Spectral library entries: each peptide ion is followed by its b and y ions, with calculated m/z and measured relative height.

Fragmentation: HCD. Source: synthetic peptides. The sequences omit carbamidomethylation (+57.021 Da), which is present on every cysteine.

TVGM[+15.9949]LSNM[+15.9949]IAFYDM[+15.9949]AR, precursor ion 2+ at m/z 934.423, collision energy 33
175.119 604 y1
201.123 317 b2
246.156 161 y2
258.145 698 b3
393.191 308 y3
405.180 422 b4
508.218 350 y4
518.264 94 b5
605.296 150 b6
671.282 573 y5
818.350 580 y6
889.387 999 y7
1002.471 543 y8
1149.507 63 y9
1263.550 166 y10
1350.582 281 y11
1463.666 153 y12

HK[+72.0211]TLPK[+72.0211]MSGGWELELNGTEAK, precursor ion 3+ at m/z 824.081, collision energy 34
147.113 206 y1
218.150 318 y2
338.182 844 b2
347.193 165 y3
425.245 313 b6 2+
439.230 219 b3
448.240 257 y4
505.262 429 y5
552.314 999 b4
591.303 76 b10 2+
619.305 888 y6
684.342 92 b11 2+
702.344 100 y13 2+
732.389 754 y7
748.864 110 b12 2+
849.483 813 b6
861.431 814 y8
974.515 988 y9
980.523 400 b7
1067.555 158 b8
1103.558 845 y10
1181.598 695 b10
1289.637 185 y11
1346.659 93 y12
1367.678 259 b11
1403.680 275 y13
1490.712 244 y14
1496.720 80 b12

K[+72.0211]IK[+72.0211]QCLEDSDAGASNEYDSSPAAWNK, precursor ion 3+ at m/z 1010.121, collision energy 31
147.113 999 y1
261.156 816 y2
314.207 429 b2
343.685 42 y6 2+
447.235 506 y3
514.324 360 b3
518.272 237 y4
522.773 13 b7 2+
642.382 581 b4
686.362 973 y6
691.305 50 y12 2+
745.346 112 b12 2+
773.394 250 y7
802.413 66 b5
860.426 580 y8
975.453 531 y9
992.911 54 y19 2+
1138.516 407 y10
1267.559 133 y11
1381.602 219 y12
1468.634 207 y13
1489.684 121 b12
1539.671 38 y14
1596.693 73 y15
1782.757 27 y17

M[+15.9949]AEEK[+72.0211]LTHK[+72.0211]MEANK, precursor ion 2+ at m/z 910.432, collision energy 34
147.113 517 y1
219.080 999 b2
261.156 960 y2
332.193 629 y3
348.122 704 b3
461.235 374 y4
477.165 267 b4
592.276 524 y5
614.798 135 b9 2+
677.281 216 b5
792.392 618 y6
801.396 146 y12 2+
836.914 166 y13 2+
929.451 691 y7
1030.499 984 y8
1143.583 840 y9
1228.588 179 b9
1343.699 365 y10
1359.628 137 b10
1472.741 198 y11
1488.671 182 b11
1601.784 141 y12

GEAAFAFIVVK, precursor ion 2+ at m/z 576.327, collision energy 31
147.113 369 y1
187.071 999 b2
246.181 89 y2
258.108 501 b3
329.146 68 b4
345.250 127 y3
412.257 41 y7 2+
476.214 28 b5
605.402 108 y5
676.439 175 y6
694.320 9 b7
823.508 347 y7
894.545 170 y8
965.582 148 y9